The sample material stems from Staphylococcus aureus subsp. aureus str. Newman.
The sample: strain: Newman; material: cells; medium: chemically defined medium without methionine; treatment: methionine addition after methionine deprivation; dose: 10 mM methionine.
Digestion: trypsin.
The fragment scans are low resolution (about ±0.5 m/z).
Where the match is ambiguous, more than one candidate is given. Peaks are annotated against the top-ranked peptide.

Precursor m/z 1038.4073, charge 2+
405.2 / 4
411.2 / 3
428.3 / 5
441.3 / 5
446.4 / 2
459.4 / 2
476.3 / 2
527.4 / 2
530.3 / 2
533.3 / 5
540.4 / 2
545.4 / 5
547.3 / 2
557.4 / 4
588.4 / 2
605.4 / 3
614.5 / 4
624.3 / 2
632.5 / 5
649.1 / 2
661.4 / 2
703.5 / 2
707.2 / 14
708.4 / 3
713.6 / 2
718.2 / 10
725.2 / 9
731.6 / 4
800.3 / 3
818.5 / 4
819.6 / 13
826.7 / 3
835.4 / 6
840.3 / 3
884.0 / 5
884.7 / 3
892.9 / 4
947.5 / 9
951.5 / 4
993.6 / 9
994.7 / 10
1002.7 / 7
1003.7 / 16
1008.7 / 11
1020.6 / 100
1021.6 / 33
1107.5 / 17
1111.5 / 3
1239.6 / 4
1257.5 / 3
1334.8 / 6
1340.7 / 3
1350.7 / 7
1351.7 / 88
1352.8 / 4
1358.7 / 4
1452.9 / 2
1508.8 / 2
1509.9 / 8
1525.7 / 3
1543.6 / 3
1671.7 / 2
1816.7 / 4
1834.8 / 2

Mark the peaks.
405.2: y3 +YGR[+10.0083]
533.3: y4 +Q
661.4: y5 +Q
718.2: y6 +G
819.6: y7 +T
947.5: y8 +Q
1107.5: y9 +C[+57.0215]
1351.7: y11 +PF
1509.9: y13 +GT
835.4: y14++ +C[+57.0215]
892.9: y15++ +D
624.3: b5
725.2: b6 +T
1257.5: b10
1358.7: b11 +T
1543.6: b13 +GQ
1671.7: b14 +Q
1834.8: b15 +Y
1334.8: y11-NH3
707.2: b6-H2O
951.5: b8-H2O
1111.5: b9-H2O
1239.6: b10-H2O
1340.7: b11-H2O
1525.7: b13-H2O
1816.7: b15-H2O
708.4: b6-H2O isotope
1352.8: y11 isotope

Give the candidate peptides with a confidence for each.
C[+57.0215]MDC[+57.0215]GTPFC[+57.0215]QTGQQYGR[+10.0083]
How sure: 99%

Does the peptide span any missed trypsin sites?
None were missed.